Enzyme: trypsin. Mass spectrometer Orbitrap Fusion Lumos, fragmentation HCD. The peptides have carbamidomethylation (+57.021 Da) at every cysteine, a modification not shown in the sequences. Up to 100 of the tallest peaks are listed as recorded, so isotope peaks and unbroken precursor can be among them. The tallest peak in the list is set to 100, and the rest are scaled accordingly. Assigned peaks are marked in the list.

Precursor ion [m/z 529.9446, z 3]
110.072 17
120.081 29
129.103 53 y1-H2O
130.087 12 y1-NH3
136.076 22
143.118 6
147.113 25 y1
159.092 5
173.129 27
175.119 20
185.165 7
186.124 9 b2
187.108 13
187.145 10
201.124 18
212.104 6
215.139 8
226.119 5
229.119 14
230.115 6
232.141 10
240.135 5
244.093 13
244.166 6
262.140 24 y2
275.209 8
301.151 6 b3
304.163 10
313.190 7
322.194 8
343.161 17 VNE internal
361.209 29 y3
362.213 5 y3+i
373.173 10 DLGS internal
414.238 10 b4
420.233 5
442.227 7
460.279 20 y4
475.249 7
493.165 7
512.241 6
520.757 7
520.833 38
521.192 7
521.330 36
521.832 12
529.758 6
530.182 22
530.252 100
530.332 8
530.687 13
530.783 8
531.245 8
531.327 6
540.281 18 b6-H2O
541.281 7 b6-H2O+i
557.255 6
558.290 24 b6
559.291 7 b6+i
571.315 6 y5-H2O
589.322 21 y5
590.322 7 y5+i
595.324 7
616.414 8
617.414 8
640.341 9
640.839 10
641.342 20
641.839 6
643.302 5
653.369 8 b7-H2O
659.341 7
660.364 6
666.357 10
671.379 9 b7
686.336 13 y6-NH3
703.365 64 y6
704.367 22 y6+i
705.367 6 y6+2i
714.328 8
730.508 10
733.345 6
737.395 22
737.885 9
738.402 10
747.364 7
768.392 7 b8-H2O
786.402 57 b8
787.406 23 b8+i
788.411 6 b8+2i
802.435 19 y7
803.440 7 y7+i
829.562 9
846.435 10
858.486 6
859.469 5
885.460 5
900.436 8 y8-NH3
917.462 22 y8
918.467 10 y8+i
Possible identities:
#1 GKDLGSLDVNEVVDK (confidence 99%)
Modifications: none
Chemical formula: C67H114N18O26
Error: -2.0 ppm
Share of listed intensity explained: 43%
Bonds covered: 12 of 14
Measured neutral mass: 1586.812 Da
Stretches of unproven order: G1-K2, G5-S6